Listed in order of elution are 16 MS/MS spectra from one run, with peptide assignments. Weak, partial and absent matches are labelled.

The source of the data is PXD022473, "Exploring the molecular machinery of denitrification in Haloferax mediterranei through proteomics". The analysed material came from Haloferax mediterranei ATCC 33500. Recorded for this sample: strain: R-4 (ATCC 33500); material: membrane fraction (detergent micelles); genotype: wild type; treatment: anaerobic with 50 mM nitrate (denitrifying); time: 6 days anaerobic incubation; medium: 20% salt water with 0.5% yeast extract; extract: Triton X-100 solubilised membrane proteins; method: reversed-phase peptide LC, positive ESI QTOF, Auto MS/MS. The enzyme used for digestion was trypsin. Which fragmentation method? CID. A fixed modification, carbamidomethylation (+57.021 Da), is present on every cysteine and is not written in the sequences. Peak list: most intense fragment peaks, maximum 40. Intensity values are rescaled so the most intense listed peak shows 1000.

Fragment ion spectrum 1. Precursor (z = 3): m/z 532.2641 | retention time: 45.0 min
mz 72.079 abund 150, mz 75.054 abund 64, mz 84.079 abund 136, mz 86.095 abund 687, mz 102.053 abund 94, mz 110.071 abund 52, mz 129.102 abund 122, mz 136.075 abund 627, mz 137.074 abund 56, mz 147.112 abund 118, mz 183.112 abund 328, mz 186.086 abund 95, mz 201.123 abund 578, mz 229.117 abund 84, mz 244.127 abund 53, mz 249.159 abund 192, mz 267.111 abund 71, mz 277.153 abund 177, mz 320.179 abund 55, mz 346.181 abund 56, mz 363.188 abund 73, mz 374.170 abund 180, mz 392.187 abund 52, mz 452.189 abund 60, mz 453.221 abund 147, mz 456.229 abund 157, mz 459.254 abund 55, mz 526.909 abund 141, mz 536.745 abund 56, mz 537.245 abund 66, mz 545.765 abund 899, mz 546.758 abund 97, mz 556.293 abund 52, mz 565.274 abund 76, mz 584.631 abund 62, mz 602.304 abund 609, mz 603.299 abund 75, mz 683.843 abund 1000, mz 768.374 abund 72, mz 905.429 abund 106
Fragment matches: y1 +K at 147.112, y3 +TD at 363.188, y6 +ELY at 768.374, y7 +H at 905.429, y7(2+) at 453.221, y9(2+) +GQ at 545.765, y10(2+) +I at 602.304, y11(2+) +Y at 683.843, y11(3+) at 456.229, b2 +EV at 229.117, b3 +Y at 392.187, y1-H2O at 129.102, y2-H2O at 244.127, y9-NH3(2+) at 537.245, b3-H2O at 374.170, a2 at 201.123, internal-GQ at 186.086, internal-YI-CO at 249.159, internal-HE at 267.111, internal-YI at 277.153, internal-GQHE at 452.189, V immonium at 72.079, K-NH3 immonium at 84.079, L/I immonium at 86.095, H immonium at 110.071, Y immonium at 136.075
ID: EVYIGQHELYTDK
Confidence in the match: 99%

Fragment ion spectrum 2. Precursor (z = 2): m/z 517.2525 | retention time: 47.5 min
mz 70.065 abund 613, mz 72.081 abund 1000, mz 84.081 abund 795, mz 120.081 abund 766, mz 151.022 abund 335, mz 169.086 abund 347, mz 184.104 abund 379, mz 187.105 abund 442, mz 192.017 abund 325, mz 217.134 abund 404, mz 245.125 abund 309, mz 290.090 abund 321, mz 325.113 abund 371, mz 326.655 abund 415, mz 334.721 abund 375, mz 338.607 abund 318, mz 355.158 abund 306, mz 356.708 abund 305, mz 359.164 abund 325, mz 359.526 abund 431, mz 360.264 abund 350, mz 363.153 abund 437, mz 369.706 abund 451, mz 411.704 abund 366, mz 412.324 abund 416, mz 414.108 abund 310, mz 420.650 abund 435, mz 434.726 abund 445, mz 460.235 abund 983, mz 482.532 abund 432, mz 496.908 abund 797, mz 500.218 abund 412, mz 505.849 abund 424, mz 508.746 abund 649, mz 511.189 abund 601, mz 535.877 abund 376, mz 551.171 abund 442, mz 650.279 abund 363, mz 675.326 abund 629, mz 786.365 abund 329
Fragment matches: y5 at 675.326, y6(2+) +F at 411.704, y7(2+) +P at 460.235, b3 +NPF at 359.164, a2 at 184.104, p-NH3(2+) at 508.746, P immonium at 70.065, F immonium at 120.081
ID: NPFEEIER
Confidence in the match: 90%

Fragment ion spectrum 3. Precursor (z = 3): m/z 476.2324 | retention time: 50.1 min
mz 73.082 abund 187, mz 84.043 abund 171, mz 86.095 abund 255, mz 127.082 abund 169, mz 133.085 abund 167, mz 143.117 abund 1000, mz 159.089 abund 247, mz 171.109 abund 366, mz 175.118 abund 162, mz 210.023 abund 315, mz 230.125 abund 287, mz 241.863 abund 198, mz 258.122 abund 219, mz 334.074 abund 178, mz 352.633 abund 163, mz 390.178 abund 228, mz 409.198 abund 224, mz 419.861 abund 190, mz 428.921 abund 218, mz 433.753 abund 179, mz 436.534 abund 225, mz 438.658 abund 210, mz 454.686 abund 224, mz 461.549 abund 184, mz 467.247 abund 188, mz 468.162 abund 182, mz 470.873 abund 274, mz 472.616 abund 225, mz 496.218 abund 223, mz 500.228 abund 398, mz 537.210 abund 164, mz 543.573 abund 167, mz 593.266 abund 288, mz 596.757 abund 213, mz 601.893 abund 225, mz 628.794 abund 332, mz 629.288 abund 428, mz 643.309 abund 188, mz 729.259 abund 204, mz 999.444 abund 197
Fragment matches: y1 +R at 175.118, y8 at 999.444, y8(2+) at 500.228, y9(2+) +W at 593.266, b2 +GI at 171.109, a2 at 143.117, E-H2O immonium at 84.043, L/I immonium at 86.095, W immonium at 159.089
ID: GIAWDEINEHSR
Confidence in the match: 90%

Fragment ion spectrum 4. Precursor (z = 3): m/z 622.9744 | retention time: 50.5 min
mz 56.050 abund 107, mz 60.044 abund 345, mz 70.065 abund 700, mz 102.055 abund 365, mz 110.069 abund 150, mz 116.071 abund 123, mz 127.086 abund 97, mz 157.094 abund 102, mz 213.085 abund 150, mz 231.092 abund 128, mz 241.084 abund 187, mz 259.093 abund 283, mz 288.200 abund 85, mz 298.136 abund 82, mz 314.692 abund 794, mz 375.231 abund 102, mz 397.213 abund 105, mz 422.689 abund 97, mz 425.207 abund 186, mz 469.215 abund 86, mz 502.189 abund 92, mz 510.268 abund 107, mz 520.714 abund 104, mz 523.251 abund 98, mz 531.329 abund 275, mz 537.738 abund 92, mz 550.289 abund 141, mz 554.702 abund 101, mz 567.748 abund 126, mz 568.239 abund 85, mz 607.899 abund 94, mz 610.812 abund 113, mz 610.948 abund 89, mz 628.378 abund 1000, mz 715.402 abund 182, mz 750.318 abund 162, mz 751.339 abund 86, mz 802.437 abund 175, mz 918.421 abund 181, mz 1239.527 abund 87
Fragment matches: y2 +IR at 288.200, y3 +S at 375.231, y5 +GV at 531.329, y6 +P at 628.378, y6(2+) at 314.692, y7 +S at 715.402, y8 +S at 802.437, y11(2+) +PAE at 550.289, b2 +EE at 259.093, b12 at 1239.527, b2-H2O at 241.084, b4-H2O at 425.207, b7-H2O at 750.318, b9-H2O at 918.421, b11-H2O(2+) at 567.748, a1 at 102.055, internal-PAE at 298.136, S immonium at 60.044, P immonium at 70.065, H immonium at 110.069
ID: EEAIGHMPAESSPGVSIR
Confidence in the match: 90%

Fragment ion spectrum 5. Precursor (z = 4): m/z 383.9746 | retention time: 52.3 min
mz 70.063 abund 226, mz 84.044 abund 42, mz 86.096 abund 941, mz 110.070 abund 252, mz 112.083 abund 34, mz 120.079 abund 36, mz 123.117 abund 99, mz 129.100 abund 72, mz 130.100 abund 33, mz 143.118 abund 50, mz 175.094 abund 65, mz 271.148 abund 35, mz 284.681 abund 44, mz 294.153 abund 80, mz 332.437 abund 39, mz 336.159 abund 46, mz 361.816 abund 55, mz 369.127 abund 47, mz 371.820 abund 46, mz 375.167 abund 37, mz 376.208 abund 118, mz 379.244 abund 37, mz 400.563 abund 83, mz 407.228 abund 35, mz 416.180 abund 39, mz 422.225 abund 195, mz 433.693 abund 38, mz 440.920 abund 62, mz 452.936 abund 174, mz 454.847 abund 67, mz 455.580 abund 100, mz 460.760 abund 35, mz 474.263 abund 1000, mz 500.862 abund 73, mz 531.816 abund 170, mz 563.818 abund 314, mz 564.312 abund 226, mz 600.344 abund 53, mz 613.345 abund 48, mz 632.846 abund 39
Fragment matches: y5 at 613.345, y9(2+) at 563.818, y9(3+) at 376.208, b8(2+) at 460.760, y9-CH4SO(2+) at 531.816, a2 at 143.118, P immonium at 70.063, L/I immonium at 86.096, H immonium at 110.070, F immonium at 120.079
ID: LGVHPM(ox)LRPFPPR
Confidence in the match: 50%

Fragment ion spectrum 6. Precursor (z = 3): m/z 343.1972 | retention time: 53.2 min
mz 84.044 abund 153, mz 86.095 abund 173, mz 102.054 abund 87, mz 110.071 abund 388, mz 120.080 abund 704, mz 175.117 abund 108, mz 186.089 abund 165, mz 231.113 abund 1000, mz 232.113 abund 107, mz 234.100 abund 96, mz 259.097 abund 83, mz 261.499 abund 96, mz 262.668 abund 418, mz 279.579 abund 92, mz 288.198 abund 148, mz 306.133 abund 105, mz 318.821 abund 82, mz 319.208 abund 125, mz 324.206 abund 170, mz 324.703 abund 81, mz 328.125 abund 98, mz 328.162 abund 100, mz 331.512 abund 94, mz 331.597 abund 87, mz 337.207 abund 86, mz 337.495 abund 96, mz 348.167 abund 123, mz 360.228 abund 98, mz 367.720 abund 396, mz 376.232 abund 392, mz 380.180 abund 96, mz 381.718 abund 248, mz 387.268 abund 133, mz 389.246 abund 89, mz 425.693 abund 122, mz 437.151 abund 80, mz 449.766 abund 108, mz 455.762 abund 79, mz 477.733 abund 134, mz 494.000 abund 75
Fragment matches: y1 +R at 175.117, y3 +IV at 387.268, y4(2+) +H at 262.668, y5(2+) +L at 319.208, y6(2+) +N at 376.232, y7(2+) +F at 449.766, y6-NH3(2+) at 367.720, a1 at 102.054, E-H2O immonium at 84.044, L/I immonium at 86.095, H immonium at 110.071, F immonium at 120.080
ID: EFNLHIVR
Confidence in the match: 98%

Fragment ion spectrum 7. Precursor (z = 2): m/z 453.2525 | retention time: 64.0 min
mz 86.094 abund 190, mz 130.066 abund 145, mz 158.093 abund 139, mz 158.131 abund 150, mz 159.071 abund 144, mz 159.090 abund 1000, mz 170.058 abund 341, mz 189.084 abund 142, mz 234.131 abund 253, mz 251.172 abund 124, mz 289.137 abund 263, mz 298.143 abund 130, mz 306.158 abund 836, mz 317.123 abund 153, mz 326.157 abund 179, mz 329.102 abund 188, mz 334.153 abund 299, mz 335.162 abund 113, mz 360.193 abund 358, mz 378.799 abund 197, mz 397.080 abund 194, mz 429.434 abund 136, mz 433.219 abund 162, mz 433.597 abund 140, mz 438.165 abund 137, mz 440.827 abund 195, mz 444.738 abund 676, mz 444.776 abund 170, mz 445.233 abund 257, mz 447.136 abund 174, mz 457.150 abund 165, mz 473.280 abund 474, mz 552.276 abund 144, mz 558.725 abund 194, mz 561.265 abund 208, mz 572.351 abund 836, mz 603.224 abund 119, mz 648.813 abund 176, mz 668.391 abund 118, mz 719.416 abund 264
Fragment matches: y3 +GQR at 360.193, y4 +I at 473.280, y5 +V at 572.351, y6 +F at 719.416, b2 +WF at 334.153, b3 +V at 433.219, y1-NH3 at 158.093, a2 at 306.158, p-NH3(2+) at 444.738, L/I immonium at 86.094, W immonium at 159.090
ID: WFVIGQR
Confidence in the match: 95%

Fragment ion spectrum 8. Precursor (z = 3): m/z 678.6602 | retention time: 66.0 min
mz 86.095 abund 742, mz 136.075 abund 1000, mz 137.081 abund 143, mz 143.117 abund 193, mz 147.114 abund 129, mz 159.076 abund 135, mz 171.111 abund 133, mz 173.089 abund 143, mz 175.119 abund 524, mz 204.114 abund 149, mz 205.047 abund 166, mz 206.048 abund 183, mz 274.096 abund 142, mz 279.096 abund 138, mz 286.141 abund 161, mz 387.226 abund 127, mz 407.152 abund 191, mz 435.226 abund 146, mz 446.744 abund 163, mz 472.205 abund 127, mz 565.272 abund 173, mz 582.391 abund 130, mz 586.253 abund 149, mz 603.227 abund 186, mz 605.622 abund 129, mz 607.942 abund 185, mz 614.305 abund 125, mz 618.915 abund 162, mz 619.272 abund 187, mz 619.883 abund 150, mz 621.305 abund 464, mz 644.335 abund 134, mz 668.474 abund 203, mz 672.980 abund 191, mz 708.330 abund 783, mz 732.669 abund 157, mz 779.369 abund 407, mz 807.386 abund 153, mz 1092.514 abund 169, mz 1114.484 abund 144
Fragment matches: y1 +R at 175.119, y5 at 621.305, y6 +S at 708.330, y7 +A at 779.369, y10 +GDY at 1114.484, b8 at 807.386, b11 +LGD at 1092.514, y6-CH4SO at 644.335, p-NH3(3+) at 672.980, internal-IG-CO at 143.117, internal-AS at 159.076, internal-IG at 171.111, internal-DY at 279.096, internal-LGD at 286.141, internal-GDYA at 407.152, L/I immonium at 86.095, Y immonium at 136.075
ID: EHIGLAEGLGDYASGEM(ox)LR
Confidence in the match: 90%

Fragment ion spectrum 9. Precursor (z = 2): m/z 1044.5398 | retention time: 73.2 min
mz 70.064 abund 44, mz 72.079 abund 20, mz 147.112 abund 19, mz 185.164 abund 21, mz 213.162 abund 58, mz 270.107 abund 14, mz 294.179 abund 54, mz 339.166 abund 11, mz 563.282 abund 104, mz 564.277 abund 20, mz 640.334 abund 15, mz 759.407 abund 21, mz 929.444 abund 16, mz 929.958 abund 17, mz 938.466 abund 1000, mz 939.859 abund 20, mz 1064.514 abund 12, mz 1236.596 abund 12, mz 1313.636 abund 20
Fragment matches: y1 +K at 147.112, y2 +F at 294.179, y5 +PGD at 563.282, y7 +PV at 759.407, y10 +MSS at 1064.514, y12 +AT at 1236.596, y19(2+) at 938.466, b2 +LV at 213.162, y19-H2O(2+) at 929.444, y19-NH3(2+) at 929.958, a2 at 185.164, internal-PGD at 270.107, internal-PPGS at 339.166, P immonium at 70.064, V immonium at 72.079
ID: LVPPGSTTVATMSSPVPGDFK
Confidence in the match: 90%

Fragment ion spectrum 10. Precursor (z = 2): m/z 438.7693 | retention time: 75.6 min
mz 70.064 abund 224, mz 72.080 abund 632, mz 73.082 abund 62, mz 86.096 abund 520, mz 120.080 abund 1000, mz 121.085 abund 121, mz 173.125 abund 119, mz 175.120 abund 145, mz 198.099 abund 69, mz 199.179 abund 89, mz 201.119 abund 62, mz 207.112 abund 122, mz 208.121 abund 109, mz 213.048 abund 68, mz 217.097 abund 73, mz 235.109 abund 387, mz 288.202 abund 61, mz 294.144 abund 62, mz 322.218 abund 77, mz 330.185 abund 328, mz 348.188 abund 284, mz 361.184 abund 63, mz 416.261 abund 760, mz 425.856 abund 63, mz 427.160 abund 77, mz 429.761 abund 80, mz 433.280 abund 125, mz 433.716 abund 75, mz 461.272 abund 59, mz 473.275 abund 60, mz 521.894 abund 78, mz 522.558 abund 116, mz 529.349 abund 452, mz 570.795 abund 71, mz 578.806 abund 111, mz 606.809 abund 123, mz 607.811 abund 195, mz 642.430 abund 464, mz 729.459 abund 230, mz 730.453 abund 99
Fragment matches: y1 +R at 175.120, y2 +L at 288.202, y4 +GA at 416.261, y5 +I at 529.349, y6 +L at 642.430, y7 +S at 729.459, b2 +FS at 235.109, b3 +L at 348.188, b4 +I at 461.272, b2-H2O at 217.097, b3-H2O at 330.185, a2 at 207.112, a4 at 433.280, p-H2O(2+) at 429.761, L/I immonium at 86.096, F immonium at 120.080, F immonium+i at 121.085
ID: FSLIGALR
Confidence in the match: 99%

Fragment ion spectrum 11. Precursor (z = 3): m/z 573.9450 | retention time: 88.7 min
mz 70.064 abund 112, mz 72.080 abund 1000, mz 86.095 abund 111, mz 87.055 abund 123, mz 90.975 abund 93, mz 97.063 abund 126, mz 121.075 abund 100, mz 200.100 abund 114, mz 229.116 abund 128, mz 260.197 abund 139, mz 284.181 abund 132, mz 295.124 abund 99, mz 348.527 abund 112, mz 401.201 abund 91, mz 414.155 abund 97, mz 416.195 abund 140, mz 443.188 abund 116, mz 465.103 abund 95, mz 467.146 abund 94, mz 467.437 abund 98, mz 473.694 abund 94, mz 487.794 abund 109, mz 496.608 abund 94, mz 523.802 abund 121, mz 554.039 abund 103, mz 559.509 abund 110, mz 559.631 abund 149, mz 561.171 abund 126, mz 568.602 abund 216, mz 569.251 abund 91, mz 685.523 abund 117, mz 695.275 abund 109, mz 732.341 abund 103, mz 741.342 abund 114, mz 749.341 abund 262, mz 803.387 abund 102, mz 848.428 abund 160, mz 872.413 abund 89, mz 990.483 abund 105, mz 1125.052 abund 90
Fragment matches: y2 +IK at 260.197, y6 at 749.341, y7 +V at 848.428, y9 +AA at 990.483, b8 at 872.413, y7-NH3(2+) at 416.195, V immonium at 72.080, L/I immonium at 86.095, N immonium at 87.055
ID: CDLVIEAAVENMDIK
Confidence in the match: 90%

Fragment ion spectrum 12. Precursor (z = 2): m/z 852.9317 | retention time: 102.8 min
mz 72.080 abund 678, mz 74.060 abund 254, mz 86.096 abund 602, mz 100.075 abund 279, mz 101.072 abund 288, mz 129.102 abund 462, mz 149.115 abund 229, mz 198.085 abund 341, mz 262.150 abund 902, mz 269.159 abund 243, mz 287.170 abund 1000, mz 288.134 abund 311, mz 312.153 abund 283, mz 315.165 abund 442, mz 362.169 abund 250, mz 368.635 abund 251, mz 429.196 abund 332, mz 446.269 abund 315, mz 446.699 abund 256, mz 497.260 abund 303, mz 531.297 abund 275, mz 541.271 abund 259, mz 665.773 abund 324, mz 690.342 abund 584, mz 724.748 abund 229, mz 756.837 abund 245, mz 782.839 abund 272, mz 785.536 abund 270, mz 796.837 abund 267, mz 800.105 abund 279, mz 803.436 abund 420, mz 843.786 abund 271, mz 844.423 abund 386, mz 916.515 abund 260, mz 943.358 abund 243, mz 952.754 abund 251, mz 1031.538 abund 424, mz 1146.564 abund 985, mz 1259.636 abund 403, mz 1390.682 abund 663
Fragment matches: y2 +SR at 262.150, y4 +AI at 446.269, y6 +DE at 690.342, y7 +L at 803.436, y8 +L at 916.515, y9 +D at 1031.538, y10 +D at 1146.564, y11 +L at 1259.636, y12 +M at 1390.682, b4 at 315.165, b3-H2O at 198.085, b6-H2O at 541.271, a4 at 287.170, p-NH3(2+) at 844.423, internal-LDEA at 429.196, V immonium at 72.080, T immonium at 74.060, L/I immonium at 86.096
ID: GTGVMLDDLLDEAISR
Confidence in the match: 99%

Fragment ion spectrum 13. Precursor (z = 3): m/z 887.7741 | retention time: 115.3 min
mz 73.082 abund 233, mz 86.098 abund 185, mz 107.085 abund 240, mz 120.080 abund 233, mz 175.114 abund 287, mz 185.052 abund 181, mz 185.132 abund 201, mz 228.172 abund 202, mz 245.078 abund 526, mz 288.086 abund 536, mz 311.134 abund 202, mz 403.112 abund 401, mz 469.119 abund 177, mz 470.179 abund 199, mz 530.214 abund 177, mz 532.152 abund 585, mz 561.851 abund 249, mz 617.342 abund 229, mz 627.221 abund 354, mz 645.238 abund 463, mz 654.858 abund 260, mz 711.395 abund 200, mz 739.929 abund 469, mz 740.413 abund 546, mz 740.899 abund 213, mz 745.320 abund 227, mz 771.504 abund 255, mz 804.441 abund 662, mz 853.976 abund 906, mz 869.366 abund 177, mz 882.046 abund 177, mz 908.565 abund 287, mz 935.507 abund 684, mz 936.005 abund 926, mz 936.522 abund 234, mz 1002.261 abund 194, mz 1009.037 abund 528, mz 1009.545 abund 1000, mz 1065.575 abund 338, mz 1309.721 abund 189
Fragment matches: y7 at 771.504, y8 +H at 908.565, y12(2+) at 654.858, y14(2+) +GI at 739.929, y15(2+) +E at 804.441, y16(2+) +V at 853.976, y17(2+) +Y at 935.507, y18(2+) +F at 1009.037, y19(2+) +L at 1065.575, b3 +DGD at 288.086, b4 +D at 403.112, b5 +E at 532.152, b6 +L at 645.238, y11-H2O(2+) at 617.342, b6-H2O at 627.221, internal-DE at 245.078, L/I immonium at 86.098, F immonium at 120.080, y17(2+)+i at 936.005, y18(2+)+i at 1009.545
ID: DGDDELFYVEGIGEDVHGVTLLLR
Confidence in the match: 90%

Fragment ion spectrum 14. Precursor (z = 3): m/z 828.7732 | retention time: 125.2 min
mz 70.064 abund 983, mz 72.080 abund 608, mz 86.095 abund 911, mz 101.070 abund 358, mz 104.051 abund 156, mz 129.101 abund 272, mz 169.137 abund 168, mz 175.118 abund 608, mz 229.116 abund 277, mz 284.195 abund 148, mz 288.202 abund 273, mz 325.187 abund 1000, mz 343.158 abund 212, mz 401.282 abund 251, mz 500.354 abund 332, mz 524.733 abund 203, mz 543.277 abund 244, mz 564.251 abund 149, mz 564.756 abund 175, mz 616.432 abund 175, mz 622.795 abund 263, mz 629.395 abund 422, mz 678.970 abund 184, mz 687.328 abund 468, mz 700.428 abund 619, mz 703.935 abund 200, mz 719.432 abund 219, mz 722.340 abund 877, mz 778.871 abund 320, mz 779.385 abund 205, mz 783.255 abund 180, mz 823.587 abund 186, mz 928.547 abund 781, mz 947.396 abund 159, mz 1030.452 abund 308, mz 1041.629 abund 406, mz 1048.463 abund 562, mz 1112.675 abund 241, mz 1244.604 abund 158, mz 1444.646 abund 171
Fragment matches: y1 +R at 175.118, y2 +I at 288.202, y3 +L at 401.282, y4 +V at 500.354, y5 +E at 629.395, y6 +A at 700.428, y8 +VE at 928.547, y9 +L at 1041.629, y10 +A at 1112.675, b4 at 343.158, b6 +LS at 543.277, b10 at 947.396, b11 +T at 1048.463, b13 +PV at 1244.604, b11-H2O at 1030.452, internal-VE at 229.116, internal-ALV at 284.195, internal-PVQ at 325.187, P immonium at 70.064, V immonium at 72.080, L/I immonium at 86.095, Q immonium at 101.070, M immonium at 104.051
ID: IGDGLSTGDMTPVQALVEAEVLIR
Confidence in the match: 99%

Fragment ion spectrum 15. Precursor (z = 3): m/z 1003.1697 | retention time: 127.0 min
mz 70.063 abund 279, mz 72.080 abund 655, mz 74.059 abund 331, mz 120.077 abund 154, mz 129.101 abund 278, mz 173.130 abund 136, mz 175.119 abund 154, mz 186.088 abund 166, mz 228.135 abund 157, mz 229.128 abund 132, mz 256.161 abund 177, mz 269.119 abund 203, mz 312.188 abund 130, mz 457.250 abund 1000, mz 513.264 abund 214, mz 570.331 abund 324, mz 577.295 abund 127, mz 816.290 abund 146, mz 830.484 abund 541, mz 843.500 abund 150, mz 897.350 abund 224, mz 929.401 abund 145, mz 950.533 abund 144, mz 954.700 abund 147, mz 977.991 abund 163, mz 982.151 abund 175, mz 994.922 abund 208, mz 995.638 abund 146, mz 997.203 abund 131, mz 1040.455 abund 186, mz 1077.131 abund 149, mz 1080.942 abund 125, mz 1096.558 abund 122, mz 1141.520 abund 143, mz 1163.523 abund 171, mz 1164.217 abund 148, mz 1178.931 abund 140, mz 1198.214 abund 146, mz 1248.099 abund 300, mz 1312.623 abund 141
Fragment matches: y1 +R at 175.119, y4 +PNA at 457.250, y4(2+) at 229.128, y5 +I at 570.331, y7 +FI at 830.484, y17(2+) at 977.991, y21(2+) at 1248.099, y22(2+) +E at 1312.623, b3 +GVV at 256.161, b5 +QE at 513.264, a2 at 129.101, internal-NA at 186.088, internal-VQ at 228.135, P immonium at 70.063, V immonium at 72.080, T immonium at 74.059, F immonium at 120.077
ID: GVVQEFDMFVTHVESEDEVFIIPNAR
Confidence in the match: 90%

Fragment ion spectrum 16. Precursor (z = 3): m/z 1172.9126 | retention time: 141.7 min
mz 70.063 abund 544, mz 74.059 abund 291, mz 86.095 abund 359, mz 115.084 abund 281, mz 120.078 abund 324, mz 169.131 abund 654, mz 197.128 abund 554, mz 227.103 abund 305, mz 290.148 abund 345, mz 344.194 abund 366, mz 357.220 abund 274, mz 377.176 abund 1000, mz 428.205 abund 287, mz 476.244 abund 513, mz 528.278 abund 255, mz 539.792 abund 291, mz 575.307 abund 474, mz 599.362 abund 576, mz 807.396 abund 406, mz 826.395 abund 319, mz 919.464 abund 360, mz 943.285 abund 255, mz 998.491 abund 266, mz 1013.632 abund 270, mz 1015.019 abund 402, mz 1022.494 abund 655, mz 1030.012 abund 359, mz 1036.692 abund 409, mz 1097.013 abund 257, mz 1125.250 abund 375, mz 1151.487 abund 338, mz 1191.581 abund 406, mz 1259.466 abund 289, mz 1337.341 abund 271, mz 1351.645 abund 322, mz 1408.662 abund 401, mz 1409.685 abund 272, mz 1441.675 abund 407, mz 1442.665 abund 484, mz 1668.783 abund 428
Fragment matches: y2 +DR at 290.148, y3 +S at 377.176, y4 +V at 476.244, y5 +V at 575.307, y7 +TM at 807.396, y9 +SQ at 1022.494, y12 +DTL at 1351.645, y13 +G at 1408.662, b9 at 919.464, b13 at 1441.675, y15-NH3(2+) at 826.395, y19-NH3(2+) at 1030.012, b6-H2O at 599.362, a1 at 74.059, internal-PV-CO at 169.131, internal-PV at 197.128, internal-PVF at 344.194, P immonium at 70.063, L/I immonium at 86.095, F immonium at 120.078
ID: TALAFLGMNYMDLPNPVFIGDTLSQTMVVSDR
Confidence in the match: 90%